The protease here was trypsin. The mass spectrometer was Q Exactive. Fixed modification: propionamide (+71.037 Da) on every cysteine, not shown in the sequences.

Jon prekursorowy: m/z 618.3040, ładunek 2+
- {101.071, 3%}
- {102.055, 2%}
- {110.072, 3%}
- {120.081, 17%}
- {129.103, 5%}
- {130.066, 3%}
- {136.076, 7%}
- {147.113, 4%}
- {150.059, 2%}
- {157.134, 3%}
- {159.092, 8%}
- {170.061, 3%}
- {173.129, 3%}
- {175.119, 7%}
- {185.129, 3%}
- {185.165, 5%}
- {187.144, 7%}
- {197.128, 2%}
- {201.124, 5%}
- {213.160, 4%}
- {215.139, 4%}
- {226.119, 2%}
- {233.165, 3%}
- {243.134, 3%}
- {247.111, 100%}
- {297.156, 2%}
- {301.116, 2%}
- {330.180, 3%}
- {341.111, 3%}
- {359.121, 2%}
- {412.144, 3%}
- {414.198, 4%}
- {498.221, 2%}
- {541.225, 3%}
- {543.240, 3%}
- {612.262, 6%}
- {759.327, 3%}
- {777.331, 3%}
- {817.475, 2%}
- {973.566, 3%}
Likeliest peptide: FSLEGGDALVPM
Confidence: tentative
Other candidates: none
Measured neutral mass: 1234.593 Da
Fragment matches:
m/z 102.06: imm E
m/z 120.08: imm F
m/z 150.06: y(1)
m/z 157.13: int. AL-CO
m/z 173.13: int. SL-CO
m/z 185.13: int. AL
m/z 185.17: int. LV-CO
m/z 197.13: int. VP
m/z 201.12: int. SL
m/z 213.16: int. LV
m/z 215.14: int. LE-CO
m/z 243.13: int. LE
m/z 247.11: y(2)
m/z 301.12: int. GGDA
m/z 330.18: b(3)-H2O
m/z 359.12: int. EGGD
m/z 759.33: b(8)-H2O
m/z 777.33: b(8)